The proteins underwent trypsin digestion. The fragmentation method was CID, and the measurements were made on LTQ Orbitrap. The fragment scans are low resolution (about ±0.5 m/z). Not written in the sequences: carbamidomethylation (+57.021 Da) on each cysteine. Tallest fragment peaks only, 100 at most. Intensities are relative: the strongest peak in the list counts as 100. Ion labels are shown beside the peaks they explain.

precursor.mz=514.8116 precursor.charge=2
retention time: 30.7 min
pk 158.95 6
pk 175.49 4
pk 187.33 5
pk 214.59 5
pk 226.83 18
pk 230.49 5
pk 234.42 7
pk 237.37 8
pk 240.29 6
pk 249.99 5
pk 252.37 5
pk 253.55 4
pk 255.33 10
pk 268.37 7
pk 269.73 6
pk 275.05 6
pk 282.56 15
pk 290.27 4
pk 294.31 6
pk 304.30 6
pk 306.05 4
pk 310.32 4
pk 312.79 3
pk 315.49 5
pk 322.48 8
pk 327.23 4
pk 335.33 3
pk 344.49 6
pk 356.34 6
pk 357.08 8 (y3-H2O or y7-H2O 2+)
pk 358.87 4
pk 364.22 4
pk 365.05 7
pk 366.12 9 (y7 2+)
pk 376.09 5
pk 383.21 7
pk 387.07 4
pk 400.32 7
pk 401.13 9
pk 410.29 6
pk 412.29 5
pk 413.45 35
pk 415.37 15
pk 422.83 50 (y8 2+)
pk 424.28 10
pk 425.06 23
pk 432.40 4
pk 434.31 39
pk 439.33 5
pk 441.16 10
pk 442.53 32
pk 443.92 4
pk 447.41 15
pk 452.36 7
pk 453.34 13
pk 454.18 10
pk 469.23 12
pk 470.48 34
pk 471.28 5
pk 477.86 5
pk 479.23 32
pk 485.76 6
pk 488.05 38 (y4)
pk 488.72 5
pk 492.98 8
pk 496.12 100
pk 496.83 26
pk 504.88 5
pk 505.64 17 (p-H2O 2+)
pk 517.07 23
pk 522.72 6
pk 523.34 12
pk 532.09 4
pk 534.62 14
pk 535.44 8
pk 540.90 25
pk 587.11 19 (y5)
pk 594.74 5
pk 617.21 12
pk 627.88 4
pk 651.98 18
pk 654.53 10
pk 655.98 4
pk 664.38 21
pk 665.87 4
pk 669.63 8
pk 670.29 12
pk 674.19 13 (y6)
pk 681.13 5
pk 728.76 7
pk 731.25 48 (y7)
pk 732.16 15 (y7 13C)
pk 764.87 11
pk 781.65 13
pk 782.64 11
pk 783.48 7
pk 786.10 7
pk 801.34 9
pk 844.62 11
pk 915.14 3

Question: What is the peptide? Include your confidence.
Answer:
- LAIGSVIEAR, 99%

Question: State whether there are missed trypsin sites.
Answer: Zero missed sites.

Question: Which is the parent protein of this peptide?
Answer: Translation initiation factor IF-2 (infB, A0A2T5IKA0), residues 494 to 503.